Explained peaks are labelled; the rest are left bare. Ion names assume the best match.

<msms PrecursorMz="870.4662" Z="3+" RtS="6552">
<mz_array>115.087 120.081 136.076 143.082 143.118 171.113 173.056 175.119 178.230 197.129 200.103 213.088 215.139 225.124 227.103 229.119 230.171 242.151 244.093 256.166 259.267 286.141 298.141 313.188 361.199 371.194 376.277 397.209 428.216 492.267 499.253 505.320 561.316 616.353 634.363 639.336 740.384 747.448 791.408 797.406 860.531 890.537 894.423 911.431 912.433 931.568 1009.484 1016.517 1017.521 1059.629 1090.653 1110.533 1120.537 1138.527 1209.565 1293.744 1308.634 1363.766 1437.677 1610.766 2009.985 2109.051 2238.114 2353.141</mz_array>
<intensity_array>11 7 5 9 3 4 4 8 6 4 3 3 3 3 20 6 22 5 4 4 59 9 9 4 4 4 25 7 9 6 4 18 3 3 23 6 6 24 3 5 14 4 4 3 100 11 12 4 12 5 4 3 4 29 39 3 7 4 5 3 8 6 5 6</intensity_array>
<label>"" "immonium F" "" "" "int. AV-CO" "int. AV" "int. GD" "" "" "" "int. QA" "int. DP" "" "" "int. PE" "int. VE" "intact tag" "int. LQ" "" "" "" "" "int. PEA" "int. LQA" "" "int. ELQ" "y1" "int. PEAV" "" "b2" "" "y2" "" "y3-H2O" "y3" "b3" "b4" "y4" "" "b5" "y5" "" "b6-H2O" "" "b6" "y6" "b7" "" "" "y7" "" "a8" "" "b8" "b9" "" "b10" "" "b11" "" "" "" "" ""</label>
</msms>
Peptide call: [+229.1629]-FDFTGDPEAVELQALIEEK[+229.1629]
Probability: 0.99
Modifications: a TMT 6/10/11-plex tag on the N-terminus and a TMT 6/10/11-plex tag on K19 | Formula: C113[13C]8H187N23[15N]2O38 | Share of listed intensity explained: 67% | Source protein: Mannitol-1-phosphate 5-dehydrogenase (mtlD, P42957) | Taxon: Bacillus subtilis | Measured neutral mass: 2608.377 Da

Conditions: The sample is from Bacillus subtilis PY79. Sample details: strain: PY79; material: mature spores; extract: high pH reversed-phase peptide fraction; fraction: 3. Cleavage enzyme: trypsin. Data were collected on Orbitrap Fusion.